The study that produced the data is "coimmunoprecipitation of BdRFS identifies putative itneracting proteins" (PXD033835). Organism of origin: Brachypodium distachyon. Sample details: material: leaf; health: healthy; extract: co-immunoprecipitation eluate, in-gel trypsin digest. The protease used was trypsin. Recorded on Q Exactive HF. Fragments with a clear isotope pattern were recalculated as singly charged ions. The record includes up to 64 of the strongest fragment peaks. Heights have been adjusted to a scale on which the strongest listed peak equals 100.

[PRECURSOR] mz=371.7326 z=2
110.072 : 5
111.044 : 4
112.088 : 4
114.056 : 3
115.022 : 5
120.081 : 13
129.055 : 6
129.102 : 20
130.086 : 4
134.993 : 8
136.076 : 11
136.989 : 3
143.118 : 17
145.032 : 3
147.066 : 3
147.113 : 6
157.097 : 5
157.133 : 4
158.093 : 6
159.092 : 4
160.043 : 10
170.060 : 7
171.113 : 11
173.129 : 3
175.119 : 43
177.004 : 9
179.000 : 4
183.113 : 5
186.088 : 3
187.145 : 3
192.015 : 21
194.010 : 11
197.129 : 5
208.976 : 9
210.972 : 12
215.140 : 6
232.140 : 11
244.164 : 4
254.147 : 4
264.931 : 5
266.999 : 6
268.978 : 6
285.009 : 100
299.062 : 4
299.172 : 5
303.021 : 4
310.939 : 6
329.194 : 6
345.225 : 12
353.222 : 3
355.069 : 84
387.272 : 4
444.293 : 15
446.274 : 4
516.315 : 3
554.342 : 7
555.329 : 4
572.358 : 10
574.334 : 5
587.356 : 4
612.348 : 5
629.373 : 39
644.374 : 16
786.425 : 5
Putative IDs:
#1 IGQVIGR | very strong, 99%
Modifications: none; Monoisotopic mass: 741.4497 Da; Share of listed intensity explained: 25%; Bond coverage: 6 of 6; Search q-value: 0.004; From protein: Fibronectin type III-like domain-containing protein (LOC100826449, I1IF60); Protein's organism: Brachypodium distachyon; Precursor neutral mass: 741.451 Da
Explained peaks: 175.119 y1+, 232.140 y2+, 345.225 y3+, 444.293 y4+, 629.373 y6+, 171.113 b2+, 299.172 b3+, 158.093 y1-NH3+, 555.329 y5-NH3+, 612.348 y6-NH3+, 143.118 a2+, 112.088 Imm-R-NH3